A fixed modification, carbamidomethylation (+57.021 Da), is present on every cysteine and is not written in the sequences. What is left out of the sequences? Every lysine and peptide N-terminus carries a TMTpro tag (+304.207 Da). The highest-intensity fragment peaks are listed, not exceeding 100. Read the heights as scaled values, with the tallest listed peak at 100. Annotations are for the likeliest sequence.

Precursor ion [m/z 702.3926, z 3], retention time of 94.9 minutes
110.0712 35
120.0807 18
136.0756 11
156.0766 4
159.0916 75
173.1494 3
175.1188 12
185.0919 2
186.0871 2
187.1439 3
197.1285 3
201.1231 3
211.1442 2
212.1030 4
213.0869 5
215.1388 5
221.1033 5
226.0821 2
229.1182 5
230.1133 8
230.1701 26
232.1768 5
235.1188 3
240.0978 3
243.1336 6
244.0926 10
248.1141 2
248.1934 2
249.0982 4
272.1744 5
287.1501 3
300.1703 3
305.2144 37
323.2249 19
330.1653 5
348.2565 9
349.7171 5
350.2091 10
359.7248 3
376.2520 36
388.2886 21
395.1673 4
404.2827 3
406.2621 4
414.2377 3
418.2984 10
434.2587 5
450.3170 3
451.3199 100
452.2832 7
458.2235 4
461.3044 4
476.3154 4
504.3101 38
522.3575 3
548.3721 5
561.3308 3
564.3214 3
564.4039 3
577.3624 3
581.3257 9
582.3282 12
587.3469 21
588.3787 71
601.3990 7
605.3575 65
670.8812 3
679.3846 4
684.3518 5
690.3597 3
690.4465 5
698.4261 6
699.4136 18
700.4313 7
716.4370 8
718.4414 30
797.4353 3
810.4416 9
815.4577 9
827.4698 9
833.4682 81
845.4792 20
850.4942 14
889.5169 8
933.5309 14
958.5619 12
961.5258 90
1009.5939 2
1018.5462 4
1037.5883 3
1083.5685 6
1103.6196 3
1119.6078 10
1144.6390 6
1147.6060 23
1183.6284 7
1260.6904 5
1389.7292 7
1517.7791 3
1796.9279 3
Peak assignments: imm H (110.0712), imm W (159.0916), internal-TL-CO (187.1439), internal-TL-H2O (197.1285), internal-LD-CO (201.1231), internal-QT-H2O (212.1030), internal-TL (215.1388), internal-LD (229.1182), internal-QT (230.1133), internal-LE (243.1336), internal-DQ (244.0926), internal-WL-CO (272.1744), internal-WL (300.1703), intact tag (305.2144), internal-TLD (330.1653), a1 (348.2565), y3-NH3^2 (350.2091), b1 (376.2520), internal-EQH (395.1673), y4-H2O^2 (414.2377), y1 (451.3199), internal-QTLD (458.2235), a2 (476.3154), b2 (504.3101), a3 (577.3624), b3-H2O (587.3469), y2 (588.3787), b3 (605.3575), a4 (690.4465), y3-H2O (698.4261), y3-NH3 (699.4136), b4-H2O (700.4313), y3 (716.4370), b4 (718.4414), b5-H2O (815.4577), y4-H2O (827.4698), b5 (833.4682), y4 (845.4792), a6 (933.5309), y5 (958.5619), b6 (961.5258), a7 (1119.6078), y6 (1144.6390), b7 (1147.6060), b8 (1260.6904), b9 (1389.7292), b10 (1517.7791)
Peptide: AQTLDQWLEQHK
Chance of being right: 99%
Not ruled out: none in contention
Modifications: only the fixed ones
Chemical formula: C82[13C]14H151N21[15N]4O27
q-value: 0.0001
From protein: NmrA-like family domain-containing protein 1 (Nmral1, Q8K2T1)

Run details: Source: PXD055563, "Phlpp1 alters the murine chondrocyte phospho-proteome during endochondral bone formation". Sampled organism(s): Mus musculus. Sample details: material: chondrocytes; extract: total protein (unenriched); fraction: 08. The digest was prepared with trypsin. Tandem mass spectra were obtained on Orbitrap Fusion Lumos.